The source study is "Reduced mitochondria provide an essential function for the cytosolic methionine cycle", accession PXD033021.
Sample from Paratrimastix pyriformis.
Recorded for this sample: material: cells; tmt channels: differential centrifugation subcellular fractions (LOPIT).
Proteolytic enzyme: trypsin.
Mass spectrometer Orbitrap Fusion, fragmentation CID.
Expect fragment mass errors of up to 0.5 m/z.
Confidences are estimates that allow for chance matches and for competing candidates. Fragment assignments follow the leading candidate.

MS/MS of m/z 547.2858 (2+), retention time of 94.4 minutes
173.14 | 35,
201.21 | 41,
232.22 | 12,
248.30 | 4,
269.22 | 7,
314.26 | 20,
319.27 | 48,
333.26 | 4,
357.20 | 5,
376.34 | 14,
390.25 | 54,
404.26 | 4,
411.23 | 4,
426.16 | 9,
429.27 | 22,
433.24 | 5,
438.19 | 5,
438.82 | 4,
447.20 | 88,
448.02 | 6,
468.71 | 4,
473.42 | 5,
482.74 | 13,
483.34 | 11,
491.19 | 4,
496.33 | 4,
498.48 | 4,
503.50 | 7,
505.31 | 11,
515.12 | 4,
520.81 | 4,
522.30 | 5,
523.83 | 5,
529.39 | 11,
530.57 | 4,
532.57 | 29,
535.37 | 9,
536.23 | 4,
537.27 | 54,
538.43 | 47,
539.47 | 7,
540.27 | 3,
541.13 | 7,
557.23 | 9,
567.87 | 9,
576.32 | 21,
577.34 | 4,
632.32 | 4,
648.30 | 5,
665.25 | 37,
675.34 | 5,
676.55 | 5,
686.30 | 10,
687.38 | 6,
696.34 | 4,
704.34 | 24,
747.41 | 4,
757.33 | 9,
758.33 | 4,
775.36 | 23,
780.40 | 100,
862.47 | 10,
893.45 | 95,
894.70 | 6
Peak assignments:
- 232.22: y2 +GR
- 319.27: y3 +S
- 390.25: y4 +A
- 537.27: y5 +F
- 269.22: y5++
- 665.25: y6 +Q
- 333.26: y6++
- 780.40: y7 +D
- 893.45: y8 +L
- 447.20: y8++
- 201.21: b2 +SL
- 314.26: b3 +L
- 429.27: b4 +D
- 557.23: b5 +Q
- 704.34: b6 +F
- 775.36: b7 +A
- 862.47: b8 +S
- 648.30: y6-NH3
- 411.23: b4-H2O
- 686.30: b6-H2O
- 757.33: b7-H2O
- 173.14: a2
- 747.41: a7
Match: SLLDQFASGR
Certainty: 0.99
Elemental formula: C47H76N14O16
Monoisotopic mass: 1092.5564 Da
Intensity explained: 69%
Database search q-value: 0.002
Protein's organism: Paratrimastix pyriformis
Observed mass: 1092.557 Da
Residues the ladder does not order: S1-L2, G9-R10